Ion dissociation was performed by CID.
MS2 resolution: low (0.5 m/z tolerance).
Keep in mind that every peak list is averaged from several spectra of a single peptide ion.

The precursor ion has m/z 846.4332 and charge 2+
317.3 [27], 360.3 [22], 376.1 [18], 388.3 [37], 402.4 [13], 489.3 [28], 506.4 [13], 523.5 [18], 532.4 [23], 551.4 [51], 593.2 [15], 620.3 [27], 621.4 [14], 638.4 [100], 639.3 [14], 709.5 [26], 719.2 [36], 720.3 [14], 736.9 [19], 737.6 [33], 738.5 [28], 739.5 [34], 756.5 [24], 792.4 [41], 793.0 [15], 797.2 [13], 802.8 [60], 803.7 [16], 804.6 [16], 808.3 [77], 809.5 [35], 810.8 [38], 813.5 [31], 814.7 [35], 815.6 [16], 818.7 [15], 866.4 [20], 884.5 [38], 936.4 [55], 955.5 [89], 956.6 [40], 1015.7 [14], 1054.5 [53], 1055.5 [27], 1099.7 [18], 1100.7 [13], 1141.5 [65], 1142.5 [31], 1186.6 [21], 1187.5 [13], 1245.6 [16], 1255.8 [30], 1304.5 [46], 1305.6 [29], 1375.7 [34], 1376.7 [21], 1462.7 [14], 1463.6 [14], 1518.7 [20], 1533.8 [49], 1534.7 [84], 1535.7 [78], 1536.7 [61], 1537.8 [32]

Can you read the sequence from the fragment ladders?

With m/z 846.4332 and charge 2+, the precursor has a neutral mass of 1690.852 Da.

The y ladder begins at 19.018 (water plus a proton) and is read from the C-terminus:
y ion 506.4: +487.4 = a gap (residues unknown)
y ion 593.2: +86.8 = S
y ion 756.5: +163.3 = Y
y ion 884.5: +128.0 = Q
y ion 955.5: +71.0 = A
y ion 1054.5: +99.0 = V
y ion 1141.5: +87.0 = S
y ion 1304.5: +163.0 = Y
y ion 1375.7: +71.2 = A
From the last y ion to the intact peptide (MH+): 316.2 = S with the terminal +229.16

b series from the N-terminal end, starting value H+ (1.007):
b1 317.3: +316.3 = S with the terminal +229.16
b2 388.3: +71.0 = A
b3 551.4: +163.1 = Y
b4 638.4: +87.0 = S
b5 737.6: +99.2 = V
b6 808.3: +70.7 = A
b7 936.4: +128.1 = Q
b8 1099.7: +163.3 = Y
b9 1186.6: +86.9 = S
Gap from the last b ion to MH+ - H2O: 487.2 = a gap (residues unknown)

Combined: [TMT6plex]-SAYSVAQYS[487.4 Da]. These steps give only the mass of each gap.

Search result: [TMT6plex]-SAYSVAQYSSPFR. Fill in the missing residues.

SPFR weighs 487.254, for the gap of 487.4.
Total: 1690.852 Da calculated, 1690.852 Da from the precursor.

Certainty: confident, 99%
Matched peaks: 317.3 b1, 360.3 a2, 388.3 b2, 402.4 y3-NH3, 489.3 y4-NH3, 506.4 y4, 523.5 a3, 551.4 b3, 593.2 y5, 620.3 b4-H2O, 621.4 b4-H2O M+1, 638.4 b4, 639.3 b4 M+1, 709.5 a5, 737.6 b5, 756.5 y6, 808.3 b6, 809.5 b6 M+1, 866.4 y7-H2O, 884.5 y7, 936.4 b7, 955.5 y8, 956.6 y8 M+1, 1054.5 y9, 1055.5 y9 M+1, 1099.7 b8, 1100.7 b8 M+1, 1141.5 y10, 1142.5 y10 M+1, 1186.6 b9, 1187.5 b9 M+1, 1245.6 a10, 1255.8 b10-H2O, 1304.5 y11, 1305.6 y11 M+1, 1375.7 y12, 1376.7 y12 M+1